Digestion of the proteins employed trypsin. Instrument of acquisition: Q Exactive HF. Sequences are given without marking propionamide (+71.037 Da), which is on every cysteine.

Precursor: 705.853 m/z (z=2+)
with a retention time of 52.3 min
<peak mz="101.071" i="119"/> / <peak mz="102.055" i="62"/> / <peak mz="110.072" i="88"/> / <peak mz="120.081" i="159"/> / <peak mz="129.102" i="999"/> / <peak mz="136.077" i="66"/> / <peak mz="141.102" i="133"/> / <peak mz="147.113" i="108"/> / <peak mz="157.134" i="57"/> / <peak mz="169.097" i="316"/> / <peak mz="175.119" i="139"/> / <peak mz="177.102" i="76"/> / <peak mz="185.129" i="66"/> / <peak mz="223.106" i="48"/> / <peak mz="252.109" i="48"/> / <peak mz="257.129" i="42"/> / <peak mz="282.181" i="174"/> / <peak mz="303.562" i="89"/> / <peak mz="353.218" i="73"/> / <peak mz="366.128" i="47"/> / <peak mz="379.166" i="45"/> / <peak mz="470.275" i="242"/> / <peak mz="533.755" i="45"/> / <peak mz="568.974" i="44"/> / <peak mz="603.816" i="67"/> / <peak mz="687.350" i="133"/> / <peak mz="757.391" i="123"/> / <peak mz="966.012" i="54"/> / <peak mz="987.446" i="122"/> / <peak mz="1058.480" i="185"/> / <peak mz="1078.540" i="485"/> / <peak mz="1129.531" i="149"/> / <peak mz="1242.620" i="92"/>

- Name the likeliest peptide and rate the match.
  PALAADDWTPPTR
Probability: 99%

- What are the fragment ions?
  a2 (141.102), b2 (169.097), y1 (175.119), b3 (282.181), b4 (353.218), y4 (470.275), y6 (757.391), y8 (987.446), y9 (1058.480), y10 (1129.531), y11 (1242.620)

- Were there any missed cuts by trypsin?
  No missed sites.